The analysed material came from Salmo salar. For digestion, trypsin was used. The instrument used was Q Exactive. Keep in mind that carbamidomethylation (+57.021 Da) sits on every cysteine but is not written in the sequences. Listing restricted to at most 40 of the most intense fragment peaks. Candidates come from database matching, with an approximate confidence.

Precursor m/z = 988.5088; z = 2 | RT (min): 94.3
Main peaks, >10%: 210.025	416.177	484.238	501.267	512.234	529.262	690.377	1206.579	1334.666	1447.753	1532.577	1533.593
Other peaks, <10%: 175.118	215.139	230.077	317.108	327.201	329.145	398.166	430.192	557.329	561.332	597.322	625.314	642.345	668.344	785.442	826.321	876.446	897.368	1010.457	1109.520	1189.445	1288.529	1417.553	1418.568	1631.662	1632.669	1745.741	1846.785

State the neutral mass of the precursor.
Computed: 1975.003 Da. Method: (m/z − 1.00728) × 2.

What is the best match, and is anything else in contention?
  LSDNVLKPVIAMTMCQR	almost certain

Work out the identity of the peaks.
y10 1206.579; b5 529.262; y11 1334.666; a5 501.267; y12 1447.753; internal SDNV 416.177; b5-NH3 512.234; b4 430.192; y7 897.368; y8 1010.457; internal SDN 317.108; b6-NH3 625.314; y1 175.118; internal DNV 329.145; y9 1109.520; internal DN 230.077; b6 642.345; internal NVL 327.201

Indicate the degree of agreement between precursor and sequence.
Computed m/z 988.5099, giving -1.1 ppm error.

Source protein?
Pentraxin family member (CRP, B5X672), residues 46 to 62.

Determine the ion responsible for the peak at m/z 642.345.
You are looking at b6 at m/z 642.345, which corresponds to the first 6 residues (LSDNVL), charge 1+.